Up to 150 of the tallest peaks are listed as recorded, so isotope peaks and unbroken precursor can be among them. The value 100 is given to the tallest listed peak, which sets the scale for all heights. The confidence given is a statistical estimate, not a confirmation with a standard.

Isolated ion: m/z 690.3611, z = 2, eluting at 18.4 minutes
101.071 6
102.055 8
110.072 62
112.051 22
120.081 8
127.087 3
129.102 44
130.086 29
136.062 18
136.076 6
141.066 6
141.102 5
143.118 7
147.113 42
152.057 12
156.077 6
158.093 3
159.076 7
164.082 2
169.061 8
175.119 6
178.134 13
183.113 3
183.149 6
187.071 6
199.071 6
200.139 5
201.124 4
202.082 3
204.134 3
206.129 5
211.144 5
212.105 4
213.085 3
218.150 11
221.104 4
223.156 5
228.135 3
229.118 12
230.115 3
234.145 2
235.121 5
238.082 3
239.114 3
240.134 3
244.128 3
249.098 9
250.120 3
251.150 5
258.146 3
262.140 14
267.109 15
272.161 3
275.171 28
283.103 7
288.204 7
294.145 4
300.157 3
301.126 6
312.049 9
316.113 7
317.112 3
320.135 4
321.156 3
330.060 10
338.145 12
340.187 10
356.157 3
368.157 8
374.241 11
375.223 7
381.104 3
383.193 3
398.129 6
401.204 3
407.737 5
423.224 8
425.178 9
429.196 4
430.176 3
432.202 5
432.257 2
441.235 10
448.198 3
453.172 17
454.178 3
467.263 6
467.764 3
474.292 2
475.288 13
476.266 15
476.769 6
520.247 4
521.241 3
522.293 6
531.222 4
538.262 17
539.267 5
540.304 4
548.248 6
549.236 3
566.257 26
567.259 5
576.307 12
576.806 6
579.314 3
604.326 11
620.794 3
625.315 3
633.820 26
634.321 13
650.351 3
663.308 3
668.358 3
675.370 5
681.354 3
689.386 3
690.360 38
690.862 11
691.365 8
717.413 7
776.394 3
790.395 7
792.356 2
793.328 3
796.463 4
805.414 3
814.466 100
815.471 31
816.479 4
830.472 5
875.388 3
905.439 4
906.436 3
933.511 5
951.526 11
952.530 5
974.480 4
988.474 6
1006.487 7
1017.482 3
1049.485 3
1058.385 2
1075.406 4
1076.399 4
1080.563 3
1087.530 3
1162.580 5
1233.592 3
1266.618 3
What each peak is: 147.113 y1 +K, 218.150 y2 +A, 275.171 y3 +G, 374.241 y4 +V, 475.288 y5 +T, 604.326 y6 +E, 717.413 y7 +I, 814.466 y8 +P, 407.737 y8^2, 951.526 y9 +H, 476.266 y9^2, 1080.563 y10 +E, 576.307 y11^2 +A, 633.820 y12^2 +N[+0.9840], 229.118 b2 +LN[+0.9840], 300.157 b3 +A, 429.196 b4 +E, 566.257 b5 +H, 663.308 b6 +P, 776.394 b7 +I, 905.439 b8 +E, 1006.487 b9 +T, 1162.580 b11 +VG, 129.102 y1-H2O, 130.086 y1-NH3, 200.139 y2-H2O, 258.146 y3-NH3, 796.463 y8-H2O, 933.511 y9-H2O, 467.263 y9-H2O^2, 548.248 b5-H2O, 549.236 b5-NH3, 988.474 b9-H2O, 201.124 a2, 272.161 a3, 401.204 a4, 538.262 a5, 681.354 prec-H2O^2, 690.360 prec^2, 159.076 internal N[+0.9840]A-CO, 183.149 internal PI-CO, 187.071 internal N[+0.9840]A, 211.144 internal PI, 228.135 internal VGA, 235.121 internal HP, 239.114 internal EH-CO, 249.098 internal EH-H2O, 267.109 internal EH, 316.113 internal N[+0.9840]AE, 320.135 internal AEH-H2O, 338.145 internal AEH, 340.187 internal PIE, 441.235 internal PIET, 453.172 internal N[+0.9840]AEH, 540.304 internal PIETV, 102.055 immonium E, 110.072 immonium H, 454.178 internal N[+0.9840]AEH 13C, 467.764 y9-H2O^2 13C, 476.769 y9^2 13C, 539.267 a5 13C, 567.259 b5 13C, 576.806 y11^2 13C, 634.321 y12^2 13C, 690.862 prec^2 13C, 691.365 prec^2 13C2, 815.471 y8 13C, 816.479 y8 13C2, 906.436 b8 13C, 952.530 y9 13C
Candidate: LN[+0.9840]AEHPIETVGAK (confidence 0.99)
Elemental formula: C60H98N16O21
Calculated mass: 1378.7092 Da
Explained intensity: 68%
Cleavages seen: 12 of 12
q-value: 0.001
Protein match: Ketol-acid reductoisomerase (NADP(+)) (ilvC, A0A177MXR0)
Location: 307-319

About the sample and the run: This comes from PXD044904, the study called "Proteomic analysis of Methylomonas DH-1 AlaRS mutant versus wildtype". The biological material was derived from Methylomonas sp. Sample conditions: strain: DH-1; material: cells; medium: nitrate mineral salts medium with 20% methane. Proteolytic enzyme: trypsin. These are HCD spectra acquired on Q Exactive Plus.